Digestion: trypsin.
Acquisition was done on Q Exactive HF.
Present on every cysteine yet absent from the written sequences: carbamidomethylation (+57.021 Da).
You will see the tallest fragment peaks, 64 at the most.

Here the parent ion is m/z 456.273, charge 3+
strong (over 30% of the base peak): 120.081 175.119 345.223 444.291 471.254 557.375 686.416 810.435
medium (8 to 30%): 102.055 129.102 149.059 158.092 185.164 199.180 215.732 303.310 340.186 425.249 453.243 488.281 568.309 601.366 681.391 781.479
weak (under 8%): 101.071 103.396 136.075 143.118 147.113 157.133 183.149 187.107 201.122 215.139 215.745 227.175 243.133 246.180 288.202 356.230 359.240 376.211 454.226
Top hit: KVQDPLEIVGLR
Confidence in the match: 0.99
Other contenders: n/a
Molecular formula: C61H107N17O18 | Calculated monoisotopic mass: 1365.7980 Da | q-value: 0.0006 | Precursor neutral mass: 1365.797 Da | Cleavage: one end was not made by the enzyme
Peak labels:
Q immonium 101.071
E immonium 102.055
y1-NH3+ 158.092
y1+ 175.119
internal LE-CO 215.139
internal LE 243.133
y2+ 288.202
internal PLE 340.186
y3+ 345.223
b3+ 356.230
y4+ 444.291
b4-H2O+ 453.243
b4-NH3+ 454.226
b4+ 471.254
y5+ 557.375
b5+ 568.309
b6+ 681.391
y6+ 686.416
b7+ 810.435